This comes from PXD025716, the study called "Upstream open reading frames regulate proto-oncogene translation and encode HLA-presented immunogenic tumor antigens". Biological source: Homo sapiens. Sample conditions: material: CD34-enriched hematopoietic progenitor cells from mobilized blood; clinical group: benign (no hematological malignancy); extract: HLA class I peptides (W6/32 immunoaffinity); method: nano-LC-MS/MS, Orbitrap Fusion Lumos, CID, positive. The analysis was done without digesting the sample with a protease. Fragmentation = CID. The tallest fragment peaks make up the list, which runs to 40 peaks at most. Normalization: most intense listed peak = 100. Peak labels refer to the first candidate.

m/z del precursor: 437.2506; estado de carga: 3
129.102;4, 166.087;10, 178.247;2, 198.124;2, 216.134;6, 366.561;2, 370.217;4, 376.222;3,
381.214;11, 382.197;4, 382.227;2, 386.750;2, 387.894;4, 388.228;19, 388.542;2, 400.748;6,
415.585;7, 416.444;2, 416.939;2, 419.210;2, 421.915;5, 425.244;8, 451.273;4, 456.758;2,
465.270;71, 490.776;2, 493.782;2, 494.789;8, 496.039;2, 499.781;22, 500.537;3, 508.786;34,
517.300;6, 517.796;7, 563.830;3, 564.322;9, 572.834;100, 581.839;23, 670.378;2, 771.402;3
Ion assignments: 572.834 b(9) 2+ | 465.270 b(7) 2+ | 508.786 b(8) 2+ | 499.781 b(8)-H2O 2+ | 381.214 y(3) | 166.087 y(1) | 564.322 b(9)-NH3 2+ | 216.134 int SK | 400.748 b(6) 2+ | 563.830 b(9)-H2O 2+ | 670.378 b(5)-NH3 | 198.124 int SK-H2O | 456.758 b(7)-NH3 2+
Call: RRLNFLESKF
Est. probability: 0.90
Mods: none | Mass error: -0.2 ppm | Bond coverage: 4 of 9 | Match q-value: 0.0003 | Protein: AMP deaminase 3 (AMPD3, Q01432) | Position in protein: 276-285 | Protein's organism: Homo sapiens | Observed mass: 1308.730 Da | Stretches of unproven order: R1-L6